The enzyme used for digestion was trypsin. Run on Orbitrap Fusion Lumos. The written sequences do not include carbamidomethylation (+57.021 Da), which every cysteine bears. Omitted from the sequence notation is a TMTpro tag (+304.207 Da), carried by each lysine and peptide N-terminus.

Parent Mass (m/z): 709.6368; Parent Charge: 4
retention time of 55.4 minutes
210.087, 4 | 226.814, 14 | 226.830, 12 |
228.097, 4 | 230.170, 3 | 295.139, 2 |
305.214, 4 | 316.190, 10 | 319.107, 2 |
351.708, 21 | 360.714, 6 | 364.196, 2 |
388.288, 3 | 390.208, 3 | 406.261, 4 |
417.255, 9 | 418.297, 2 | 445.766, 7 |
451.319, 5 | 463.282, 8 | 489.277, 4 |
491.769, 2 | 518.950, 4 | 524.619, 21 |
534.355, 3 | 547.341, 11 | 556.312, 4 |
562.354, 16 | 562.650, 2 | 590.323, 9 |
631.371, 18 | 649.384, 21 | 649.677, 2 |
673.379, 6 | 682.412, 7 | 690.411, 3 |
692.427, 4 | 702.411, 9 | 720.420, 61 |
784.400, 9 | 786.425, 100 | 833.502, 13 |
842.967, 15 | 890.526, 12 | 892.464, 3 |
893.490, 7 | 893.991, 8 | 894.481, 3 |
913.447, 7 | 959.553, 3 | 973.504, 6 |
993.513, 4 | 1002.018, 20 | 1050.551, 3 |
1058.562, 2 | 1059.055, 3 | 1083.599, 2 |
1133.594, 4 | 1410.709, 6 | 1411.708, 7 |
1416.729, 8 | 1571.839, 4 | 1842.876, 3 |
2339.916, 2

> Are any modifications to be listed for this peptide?
No modifications to list.

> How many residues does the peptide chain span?
Length: 22 residues.

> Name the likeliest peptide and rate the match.
TGVSALGCTLPEKEGHTVSGAR
Probability: 99%
Lower-ranked matches: none

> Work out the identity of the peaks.
390.208 y4, 489.277 y5, 590.323 y6, 364.196 y7²⁺, 784.400 y8, 913.447 y9, 673.379 y10²⁺, 1571.839 y12, 786.425 y12²⁺, 524.619 y12³⁺, 842.967 y13²⁺, 893.490 y14²⁺, 973.504 y15²⁺, 1002.018 y16²⁺, 1058.562 y17²⁺, 406.261 b1, 463.282 b2, 562.354 b3, 649.384 b4, 720.420 b5, 833.502 b6, 890.526 b7, 1050.551 b8, 993.513 y16-NH3²⁺, 631.371 b4-H2O, 702.411 b5-H2O, 1133.594 b9-H2O, 534.355 a3, 692.427 a5, 319.107 internal-GCT, 305.214 intact tag, 893.991 y14²⁺+i, 1059.055 y17²⁺+i

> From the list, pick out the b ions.
b1, b2, b3, b4, b5, b6, b7 and b8.

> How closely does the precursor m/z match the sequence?
The expected m/z is 709.6374, making the error -0.9 ppm.